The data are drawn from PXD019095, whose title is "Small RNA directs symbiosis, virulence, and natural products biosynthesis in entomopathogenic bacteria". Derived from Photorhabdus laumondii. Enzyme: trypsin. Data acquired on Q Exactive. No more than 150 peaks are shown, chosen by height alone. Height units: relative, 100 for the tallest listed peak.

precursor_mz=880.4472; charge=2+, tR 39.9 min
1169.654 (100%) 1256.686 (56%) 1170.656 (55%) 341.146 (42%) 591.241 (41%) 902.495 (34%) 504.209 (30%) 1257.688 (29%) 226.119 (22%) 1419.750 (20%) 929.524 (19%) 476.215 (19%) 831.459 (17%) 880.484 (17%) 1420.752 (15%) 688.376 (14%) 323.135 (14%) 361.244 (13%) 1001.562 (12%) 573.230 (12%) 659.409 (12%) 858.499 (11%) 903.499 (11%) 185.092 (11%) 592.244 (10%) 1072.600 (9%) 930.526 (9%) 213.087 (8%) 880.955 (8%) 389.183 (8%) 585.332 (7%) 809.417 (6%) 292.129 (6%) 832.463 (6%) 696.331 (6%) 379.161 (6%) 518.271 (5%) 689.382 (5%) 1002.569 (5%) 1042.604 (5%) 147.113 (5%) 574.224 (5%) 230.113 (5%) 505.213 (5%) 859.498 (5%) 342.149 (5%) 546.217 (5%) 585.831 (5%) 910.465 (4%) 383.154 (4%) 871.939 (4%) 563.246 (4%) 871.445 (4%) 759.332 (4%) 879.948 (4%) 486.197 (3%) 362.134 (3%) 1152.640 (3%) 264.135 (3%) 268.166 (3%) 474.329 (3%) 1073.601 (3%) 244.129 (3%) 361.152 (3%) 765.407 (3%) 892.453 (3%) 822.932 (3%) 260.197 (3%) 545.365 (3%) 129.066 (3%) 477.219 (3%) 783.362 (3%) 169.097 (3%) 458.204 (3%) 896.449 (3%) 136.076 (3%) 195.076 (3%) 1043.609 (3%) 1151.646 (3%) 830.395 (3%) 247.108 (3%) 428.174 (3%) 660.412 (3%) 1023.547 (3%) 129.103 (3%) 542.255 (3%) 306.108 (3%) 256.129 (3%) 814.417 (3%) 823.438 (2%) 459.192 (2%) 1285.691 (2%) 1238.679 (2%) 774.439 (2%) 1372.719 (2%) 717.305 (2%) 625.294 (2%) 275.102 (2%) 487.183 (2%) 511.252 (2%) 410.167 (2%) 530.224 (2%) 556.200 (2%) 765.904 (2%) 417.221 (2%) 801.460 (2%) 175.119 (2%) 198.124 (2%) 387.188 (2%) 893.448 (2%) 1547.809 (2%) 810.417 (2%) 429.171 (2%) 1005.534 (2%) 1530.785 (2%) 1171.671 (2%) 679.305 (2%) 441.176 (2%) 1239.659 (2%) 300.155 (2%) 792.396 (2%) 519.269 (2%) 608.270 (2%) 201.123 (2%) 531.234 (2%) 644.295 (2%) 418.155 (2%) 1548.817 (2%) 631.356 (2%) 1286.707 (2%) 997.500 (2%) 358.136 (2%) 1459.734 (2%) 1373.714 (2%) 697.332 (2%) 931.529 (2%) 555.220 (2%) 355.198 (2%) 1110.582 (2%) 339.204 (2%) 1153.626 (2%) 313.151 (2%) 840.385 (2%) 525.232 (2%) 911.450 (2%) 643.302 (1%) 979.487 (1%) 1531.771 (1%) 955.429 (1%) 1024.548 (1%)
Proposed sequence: DPQYSPAVAGDNAITLK, firm
PTMs: none
Formula: C77H122N20O27
Bonds covered: 16 of 16
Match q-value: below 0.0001
From protein: Fimbrial protein (GPY51_08595, A0A6L9JL89)
Protein's organism: Photorhabdus laumondii
Neutral mass: 1758.880 Da
Marked peaks: 129.066 int AG, 129.103 y1-H2O, 136.076 imm. Y, 147.113 y1, 169.097 int PA, 185.092 a2, 195.076 b2-H2O, 198.124 int PQ-CO, 213.087 b2, 226.119 int PQ, 256.129 int SPA, 260.197 y2, 264.135 int QY-CO, 268.166 int PAV, 292.129 int QY, 313.151 a3, 323.135 b3-H2O, 339.204 int PAVA, 341.146 b3, 342.149 b3 isotope, 355.198 int SPAV, 358.136 int AGDN, 361.152 int QYS-H2O, 361.244 y3, 379.161 int QYS, 389.183 int PQY, 474.329 y4, 476.215 a4, 477.219 a4 isotope, 486.197 b4-H2O, 487.183 b4-NH3, 504.209 b4, 505.213 b4 isotope, 511.252 int PAVAGD, 545.365 y5, 563.246 a5, 573.230 b5-H2O, 574.224 b5-H2O isotope, 585.332 y12 2+, 585.831 y12 2+ isotope, 591.241 b5, 592.244 b5 isotope, 659.409 y6, 660.412 y6 isotope, 759.332 b7, 765.407 y15-H2O 2+, 765.904 y15-H2O 2+ isotope, 774.439 y7, 822.932 y16 2+, 823.438 y16 2+ isotope, 831.459 y8, 832.463 y8 isotope, 840.385 b8-H2O, 871.445 p-H2O 2+, 871.939 p-H2O 2+ isotope, 902.495 y9, 903.499 y9 isotope, 1001.562 y10, 1002.569 y10 isotope, 1072.600 y11, 1073.601 y11 isotope, 1151.646 y12-H2O, 1152.640 y12-H2O isotope, 1153.626 y12-H2O 2nd isotope, 1169.654 y12, 1238.679 y13-H2O, 1239.659 y13-NH3, 1256.686 y13, 1257.688 y13 isotope, 1419.750 y14, 1420.752 y14 isotope, 1530.785 y15-NH3, 1531.771 y15-NH3 isotope, 1547.809 y15, 1548.817 y15 isotope
Further peaks fit a co-eluting peptide: ADISSDQIAGIGITNQR, 2+, precursor 879.95. Ions: 175.119 y1, 300.155 b3, 387.188 b4, 417.221 y3, 518.271 y4, 631.356 y5, 688.376 y6, 717.305 b7, 801.460 y7, 830.395 b8, 929.524 y9, 1042.604 y10, 1170.656 y11, 1285.691 y12, 1372.719 y13, 1459.734 y14